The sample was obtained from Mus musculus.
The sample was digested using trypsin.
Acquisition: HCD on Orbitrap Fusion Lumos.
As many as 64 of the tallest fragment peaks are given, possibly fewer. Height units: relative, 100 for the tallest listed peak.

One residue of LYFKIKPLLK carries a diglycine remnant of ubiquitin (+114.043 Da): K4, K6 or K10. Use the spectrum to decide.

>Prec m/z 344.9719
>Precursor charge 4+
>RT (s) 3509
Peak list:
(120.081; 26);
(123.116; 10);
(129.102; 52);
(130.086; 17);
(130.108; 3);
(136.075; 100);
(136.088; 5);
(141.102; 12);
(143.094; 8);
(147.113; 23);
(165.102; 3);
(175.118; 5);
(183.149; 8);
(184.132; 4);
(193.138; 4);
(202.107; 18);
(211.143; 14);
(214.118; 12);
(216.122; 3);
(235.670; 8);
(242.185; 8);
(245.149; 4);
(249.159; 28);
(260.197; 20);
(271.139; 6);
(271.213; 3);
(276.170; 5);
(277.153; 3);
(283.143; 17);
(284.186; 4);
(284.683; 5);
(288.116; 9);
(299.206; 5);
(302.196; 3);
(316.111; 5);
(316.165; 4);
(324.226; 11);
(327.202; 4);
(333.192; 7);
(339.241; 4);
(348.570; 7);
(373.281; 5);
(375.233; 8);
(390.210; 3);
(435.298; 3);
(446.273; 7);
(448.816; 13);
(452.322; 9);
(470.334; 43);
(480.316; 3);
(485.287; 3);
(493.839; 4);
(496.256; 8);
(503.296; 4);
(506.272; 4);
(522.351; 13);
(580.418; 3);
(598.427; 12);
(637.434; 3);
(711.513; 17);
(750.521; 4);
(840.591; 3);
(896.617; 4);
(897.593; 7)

Assigned site K4: LYFK(gg)IKPLLK. Checked against y5 at 598.427 and y6 at 711.513: K4 fits, no fit for K6. Checked against y1 at 147.113, y2 at 260.197 and y4 at 470.334: K4 fits, no fit for K10.

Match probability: 99%
Fragment annotation:
mz,ion
147.113,y1
260.197,y2
373.281,y3
470.334,y4
235.670,y4++
598.427,y5
711.513,y6
277.153,b2
129.102,y1-H2O
130.086,y1-NH3
242.185,y2-H2O
452.322,y4-H2O
249.159,a2
183.149,int PL-CO
211.143,int PL
324.226,int PLL
339.241,int IKP
390.210,int FK(gg)
503.296,int FK(gg)I
120.081,immonium F
136.075,immonium Y